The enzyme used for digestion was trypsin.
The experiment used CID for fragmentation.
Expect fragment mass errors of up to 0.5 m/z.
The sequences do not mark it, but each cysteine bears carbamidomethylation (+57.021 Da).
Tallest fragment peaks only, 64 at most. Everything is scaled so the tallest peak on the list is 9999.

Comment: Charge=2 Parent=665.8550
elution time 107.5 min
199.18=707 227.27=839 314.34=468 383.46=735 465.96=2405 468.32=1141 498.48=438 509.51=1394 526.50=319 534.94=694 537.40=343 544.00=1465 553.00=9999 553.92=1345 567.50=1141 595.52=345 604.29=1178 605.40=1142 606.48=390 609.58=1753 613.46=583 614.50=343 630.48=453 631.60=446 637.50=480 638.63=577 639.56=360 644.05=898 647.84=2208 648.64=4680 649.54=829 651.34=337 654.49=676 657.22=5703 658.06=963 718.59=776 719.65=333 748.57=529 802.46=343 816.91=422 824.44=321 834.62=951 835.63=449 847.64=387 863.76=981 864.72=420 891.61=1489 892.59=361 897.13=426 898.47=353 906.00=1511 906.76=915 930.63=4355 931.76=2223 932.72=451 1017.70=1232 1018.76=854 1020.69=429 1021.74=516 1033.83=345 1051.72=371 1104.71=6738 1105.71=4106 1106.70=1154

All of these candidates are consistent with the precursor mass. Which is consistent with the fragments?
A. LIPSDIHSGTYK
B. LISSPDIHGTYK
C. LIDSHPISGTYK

B (LISSPDIHGTYK). b and y ions matched to peaks: 9 for A, 16 for B and 8 for C.

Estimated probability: 99%
Labelled peaks:
a2+ 199.18
b2+ 227.27
b3+ 314.34
b4-H2O+ 383.46
y8++ 465.96
y4+ 468.32
b5+ 498.48
y9++ 509.51
y10-H2O++ 544.00
y10++ 553.00
b6-H2O+ 595.52
y11++ 609.58
b6+ 613.46
p-H2O++ 657.22
y6+ 718.59
y6+ M+1 719.65
b8+ 863.76
b8+ M+1 864.72
y8+ 930.63
y8+ M+1 931.76
y9+ 1017.70
y9+ M+1 1018.76
b10+ 1021.74
y10+ 1104.71
y10+ M+1 1105.71